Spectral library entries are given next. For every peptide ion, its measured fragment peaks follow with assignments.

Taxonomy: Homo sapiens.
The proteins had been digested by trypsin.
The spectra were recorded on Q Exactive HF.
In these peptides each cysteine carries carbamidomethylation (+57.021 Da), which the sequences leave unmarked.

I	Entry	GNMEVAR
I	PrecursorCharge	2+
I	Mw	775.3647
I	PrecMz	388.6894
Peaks
104.053 25 [imm(M)]
110.071 6
114.067 5
116.071 4
127.051 39
129.102 20
136.974 6
144.077 5 [a2]
153.066 10
154.985 4
155.045 35 [b2-NH3]
158.093 12 [y1-NH3]
171.112 5 [int. VA]
172.072 52 [b2]
175.119 59 [y1]
201.123 4
210.087 52
214.989 9
216.984 14
229.130 19 [y2-NH3]
233.095 6 [int. ME-CO]
246.156 36 [y2]
248.971 15
250.967 8
258.091 21
261.090 13 [int. ME]
266.982 4
286.085 33 [b3-NH3]
310.972 9
328.198 6 [y3-NH3]
345.224 100 [y3]
347.168 4
456.257 21 [y4-H2O]
457.249 5
474.267 73 [y4]
533.301 5
534.308 12
539.302 4
605.307 56 [y5]
647.388 8
Chance of being right: 99%

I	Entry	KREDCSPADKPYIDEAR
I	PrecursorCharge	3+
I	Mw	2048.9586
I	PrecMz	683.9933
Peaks
129.102 51
175.119 11 [y1]
226.118 13
233.128 8 [int. PY-CO]
244.129 9 [int. DK]
246.156 22 [y2]
261.124 8 [int. PY]
284.123 8 [int. PAD]
285.202 2 [b2]
359.026 3
375.200 16 [y3]
412.219 3 [int. PADK]
429.090 2
432.218 19 [y7^2]
490.226 8 [y4]
496.264 10 [y8^2]
529.272 13 [b4]
530.230 13 [b9^2]
530.721 2
585.270 3 [b10-H2O^2]
594.282 13 [b10^2]
603.310 17 [y5]
638.324 2
641.952 3
677.984 2 [precursor-H2O^3]
678.321 3 [precursor-NH3^3]
707.333 2
758.319 4 [b6-H2O]
766.369 19 [y6]
776.333 4 [b6]
839.379 2
863.427 100 [y7]
916.426 8 [a8]
944.424 13 [b8]
991.513 3 [y8]
1043.413 3
1059.449 35 [b9]
1061.426 2
1106.525 3
1187.539 8 [b10]
Chance of being right: 99%

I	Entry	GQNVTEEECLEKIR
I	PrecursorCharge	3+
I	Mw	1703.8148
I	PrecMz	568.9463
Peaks
101.072 17 [imm(Q)]
110.072 30
120.081 32
129.066 21
129.102 41
130.085 17
136.075 21
141.066 17
152.034 21
169.060 70 [b2-NH3]
175.119 66 [y1]
186.087 72 [b2]
186.123 79
203.102 25 [int. TE-CO]
219.148 30
231.096 27 [int. TE]
247.081 75
253.206 24
283.102 21 [b3-NH3]
288.202 21 [y2]
300.130 36 [b3]
360.165 21
360.652 18
378.362 18
416.295 34 [y3]
421.024 22
538.779 28
545.340 26 [y4]
646.314 76
653.818 100 [y10^2]
656.300 26
703.353 31 [y11^2]
759.393 41
818.458 42 [y6]
826.400 19
947.492 26 [y7]
993.138 21
Chance of being right: 99%

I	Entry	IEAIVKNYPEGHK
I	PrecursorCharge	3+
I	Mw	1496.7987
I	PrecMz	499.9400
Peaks
102.055 10 [imm(E)]
110.072 24 [imm(H)]
116.071 5
129.102 100 [y1-H2O]
130.086 12 [y1-NH3]
136.076 20 [imm(Y)]
147.113 18 [y1]
157.133 34 [int. AI-CO]
183.149 17
185.128 27 [int. AI]
195.087 6 [int. GH]
201.087 23 [int. EA]
211.144 41
215.139 77 [a2]
226.155 17
228.171 20 [int. VK]
243.134 54 [b2]
266.160 10 [y2-H2O]
314.170 39 [b3]
341.191 14 [y3]
372.258 10
421.182 11 [int. PEGH]
439.193 9
470.770 26
486.746 16 [y8^2]
490.767 44
529.306 14
536.280 16 [y9^2]
549.277 12 [y5-H2O]
567.290 55 [y5]
619.827 5 [y11-NH3^2]
628.340 15 [y11^2]
683.859 5 [y12-H2O^2]
692.863 10 [y12^2]
730.347 22 [y6]
826.380 12 [y7-H2O]
827.373 6 [y7-NH3]
844.393 51 [y7]
972.489 29 [y8]
1071.551 23 [y9]
Chance of being right: 99%

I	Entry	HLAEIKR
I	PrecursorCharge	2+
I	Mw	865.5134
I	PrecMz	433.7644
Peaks
110.072 100 [imm(H)]
112.087 4 [imm(R-NH3)]
120.081 4
122.674 2
129.103 41
130.087 4
136.076 5
138.066 3
147.113 3
158.093 4 [y1-NH3]
175.119 49 [y1]
178.135 4
195.088 4
208.820 4
223.156 65 [a2]
223.179 3
227.099 2
233.167 2
251.150 40 [b2]
285.191 3
287.141 3
304.177 5 [b3-H2O]
305.979 4
314.170 3 [int. LAE]
336.152 3
383.079 3
401.225 11
401.356 2
416.299 9 [y3]
424.689 2
518.291 3
545.341 5 [y4]
599.359 4
599.823 4
605.337 4
606.350 5
616.379 86 [y5]
641.641 3
729.463 48 [y6]
Chance of being right: 99%